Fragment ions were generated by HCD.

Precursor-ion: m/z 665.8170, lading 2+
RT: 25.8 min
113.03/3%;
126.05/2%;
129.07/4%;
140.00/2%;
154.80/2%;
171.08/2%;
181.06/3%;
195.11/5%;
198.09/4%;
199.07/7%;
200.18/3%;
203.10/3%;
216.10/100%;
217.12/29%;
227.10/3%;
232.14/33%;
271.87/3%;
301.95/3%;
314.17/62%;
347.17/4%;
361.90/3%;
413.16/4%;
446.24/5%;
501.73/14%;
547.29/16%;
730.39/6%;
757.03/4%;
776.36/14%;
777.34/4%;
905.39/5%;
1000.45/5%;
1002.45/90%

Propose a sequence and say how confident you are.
{"TNIPENDTVDGR": 0.99}

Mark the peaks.
198.09,b2-18
199.07,b2-17
216.10,b2
227.10,int(PE)
232.14,y2
347.17,y3
446.24,y4
501.73,y9(2+)
547.29,y5
776.36,y7
905.39,y8
1002.45,y9

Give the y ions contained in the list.
y2, y3, y4, y5, y7, y8 and y9.

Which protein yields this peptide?
Protein TFG (TFG, Q92734), residues 133 to 144.